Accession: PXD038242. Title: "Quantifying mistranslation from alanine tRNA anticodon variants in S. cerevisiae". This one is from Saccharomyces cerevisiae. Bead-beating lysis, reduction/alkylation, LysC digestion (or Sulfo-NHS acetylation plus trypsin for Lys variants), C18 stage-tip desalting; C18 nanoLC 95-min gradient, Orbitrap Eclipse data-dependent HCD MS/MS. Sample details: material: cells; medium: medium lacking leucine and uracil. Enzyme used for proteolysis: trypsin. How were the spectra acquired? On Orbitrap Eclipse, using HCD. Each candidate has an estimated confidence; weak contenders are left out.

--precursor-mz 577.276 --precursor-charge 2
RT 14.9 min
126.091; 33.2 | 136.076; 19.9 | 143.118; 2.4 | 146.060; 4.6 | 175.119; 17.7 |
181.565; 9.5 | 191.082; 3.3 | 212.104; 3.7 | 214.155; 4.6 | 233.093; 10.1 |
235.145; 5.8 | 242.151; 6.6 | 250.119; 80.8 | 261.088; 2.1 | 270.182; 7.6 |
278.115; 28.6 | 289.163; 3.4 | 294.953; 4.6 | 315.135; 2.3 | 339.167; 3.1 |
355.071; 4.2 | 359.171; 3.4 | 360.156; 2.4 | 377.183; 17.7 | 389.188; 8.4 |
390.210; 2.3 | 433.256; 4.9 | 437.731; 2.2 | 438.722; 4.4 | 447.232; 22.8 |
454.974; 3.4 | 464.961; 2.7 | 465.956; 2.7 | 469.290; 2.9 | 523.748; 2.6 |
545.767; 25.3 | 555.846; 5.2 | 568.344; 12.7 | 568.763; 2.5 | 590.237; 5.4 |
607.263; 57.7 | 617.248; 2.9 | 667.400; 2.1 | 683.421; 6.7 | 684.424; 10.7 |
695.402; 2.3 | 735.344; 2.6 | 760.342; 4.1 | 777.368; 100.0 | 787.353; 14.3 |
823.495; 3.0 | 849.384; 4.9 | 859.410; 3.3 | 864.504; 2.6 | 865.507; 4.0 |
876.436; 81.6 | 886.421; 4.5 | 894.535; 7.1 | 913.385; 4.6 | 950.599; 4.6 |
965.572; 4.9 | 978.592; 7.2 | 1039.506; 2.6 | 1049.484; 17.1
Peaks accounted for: 126.09 -> imm K(ac)-17 | 136.08 -> imm Y | 143.12 -> imm K(ac) | 175.12 -> y1 | 250.12 -> a2 | 261.09 -> b2-17 | 270.18 -> int(VK[Acetyl]) | 278.12 -> b2 | 289.16 -> y2 | 359.17 -> b3-18 | 360.16 -> b3-17 | 377.18 -> b3 | 389.19 -> y6^2+ | 390.21 -> y3 | 438.72 -> y7^2+ | 447.23 -> y4 | 568.76 -> precursor-17^2+ | 590.24 -> y5-17 | 607.26 -> y5 | 760.34 -> y6-17 | 777.37 -> y6 | 859.41 -> y7-17 | 876.44 -> y7 | 1039.51 -> y8
Putative peptide: NYVK[Acetyl]C[Carbamidomethyl]GTNR
Confidence: 99%
PTMs: acetylation on K4 and carbamidomethylation on C5 | Monoisotopic mass: 1152.5346 Da | Bond coverage: 8 of 8 | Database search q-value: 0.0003 | Residues the ladder does not order: none